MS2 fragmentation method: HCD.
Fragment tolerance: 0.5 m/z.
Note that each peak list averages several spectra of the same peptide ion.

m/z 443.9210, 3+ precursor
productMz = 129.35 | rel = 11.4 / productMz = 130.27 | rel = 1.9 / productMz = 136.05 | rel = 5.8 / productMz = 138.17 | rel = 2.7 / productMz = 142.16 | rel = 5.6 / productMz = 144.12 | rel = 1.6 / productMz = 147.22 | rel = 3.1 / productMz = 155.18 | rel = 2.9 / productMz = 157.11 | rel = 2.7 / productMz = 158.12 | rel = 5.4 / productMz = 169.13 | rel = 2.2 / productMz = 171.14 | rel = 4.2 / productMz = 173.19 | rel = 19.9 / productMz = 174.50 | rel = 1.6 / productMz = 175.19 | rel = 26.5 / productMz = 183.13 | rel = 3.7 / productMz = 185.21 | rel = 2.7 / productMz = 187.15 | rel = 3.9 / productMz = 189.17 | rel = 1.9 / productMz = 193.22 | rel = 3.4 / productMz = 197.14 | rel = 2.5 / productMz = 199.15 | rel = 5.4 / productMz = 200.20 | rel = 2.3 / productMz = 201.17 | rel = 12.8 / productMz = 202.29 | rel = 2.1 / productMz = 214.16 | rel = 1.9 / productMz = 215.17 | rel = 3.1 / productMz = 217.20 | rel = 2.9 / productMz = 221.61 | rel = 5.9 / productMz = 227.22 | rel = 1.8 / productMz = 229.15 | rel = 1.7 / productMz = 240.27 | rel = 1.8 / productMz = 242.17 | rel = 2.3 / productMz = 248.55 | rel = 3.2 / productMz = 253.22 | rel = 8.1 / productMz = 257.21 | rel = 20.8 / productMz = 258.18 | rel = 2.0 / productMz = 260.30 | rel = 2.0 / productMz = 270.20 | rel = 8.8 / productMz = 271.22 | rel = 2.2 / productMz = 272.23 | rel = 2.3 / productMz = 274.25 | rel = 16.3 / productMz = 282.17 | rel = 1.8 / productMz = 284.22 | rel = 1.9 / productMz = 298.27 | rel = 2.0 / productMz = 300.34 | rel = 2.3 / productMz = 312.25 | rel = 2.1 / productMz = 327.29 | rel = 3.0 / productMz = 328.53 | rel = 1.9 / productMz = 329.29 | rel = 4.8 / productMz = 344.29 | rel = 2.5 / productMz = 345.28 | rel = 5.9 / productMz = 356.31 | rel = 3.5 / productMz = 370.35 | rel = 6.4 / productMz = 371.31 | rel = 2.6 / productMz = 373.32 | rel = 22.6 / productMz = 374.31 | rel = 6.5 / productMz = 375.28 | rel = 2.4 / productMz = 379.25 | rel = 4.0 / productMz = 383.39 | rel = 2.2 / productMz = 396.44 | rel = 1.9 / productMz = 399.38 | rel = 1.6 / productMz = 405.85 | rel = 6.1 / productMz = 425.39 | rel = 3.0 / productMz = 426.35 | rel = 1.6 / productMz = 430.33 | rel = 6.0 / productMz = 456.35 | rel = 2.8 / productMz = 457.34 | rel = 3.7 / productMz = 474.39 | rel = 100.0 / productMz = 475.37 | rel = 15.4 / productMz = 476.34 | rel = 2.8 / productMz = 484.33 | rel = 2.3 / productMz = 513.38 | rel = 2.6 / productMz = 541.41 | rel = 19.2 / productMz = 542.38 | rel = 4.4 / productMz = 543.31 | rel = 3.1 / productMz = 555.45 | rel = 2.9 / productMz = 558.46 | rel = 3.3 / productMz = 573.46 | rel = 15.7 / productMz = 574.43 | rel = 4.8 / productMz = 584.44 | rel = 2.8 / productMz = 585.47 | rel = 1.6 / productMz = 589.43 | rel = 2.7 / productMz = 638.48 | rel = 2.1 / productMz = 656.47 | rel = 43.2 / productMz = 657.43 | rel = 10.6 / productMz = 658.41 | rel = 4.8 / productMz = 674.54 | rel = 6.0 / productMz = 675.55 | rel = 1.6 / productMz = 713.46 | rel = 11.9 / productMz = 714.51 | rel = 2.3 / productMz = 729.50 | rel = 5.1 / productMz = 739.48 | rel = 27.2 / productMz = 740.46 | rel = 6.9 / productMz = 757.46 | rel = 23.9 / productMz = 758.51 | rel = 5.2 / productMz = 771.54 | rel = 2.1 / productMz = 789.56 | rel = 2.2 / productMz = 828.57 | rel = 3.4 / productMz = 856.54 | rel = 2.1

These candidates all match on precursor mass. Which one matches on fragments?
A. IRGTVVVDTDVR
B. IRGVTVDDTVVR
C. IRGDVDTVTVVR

C, peptide IRGDVDTVTVVR. The b and y ion matches total 6 for A, 12 for B and 19 for C.

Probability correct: 99%
Assigned peaks: [(474.39, "y4"), (656.47, "b6"), (739.48, "b7-H2O"), (175.19, "y1"), (757.46, "b7"), (373.32, "y3"), (257.21, "y2-NH3"), (541.41, "b5"), (274.25, "y2"), (573.46, "y5"), (475.37, "y4 isotope"), (657.43, "b6 isotope"), (270.20, "b2"), (253.22, "b2-NH3"), (374.31, "y3 isotope"), (674.54, "y6"), (758.51, "b7 isotope"), (574.43, "y5 isotope"), (542.38, "b5 isotope"), (327.29, "b3"), (555.45, "y5-H2O"), (456.35, "y4-H2O"), (789.56, "y7"), (856.54, "b8"), (675.55, "y6 isotope")]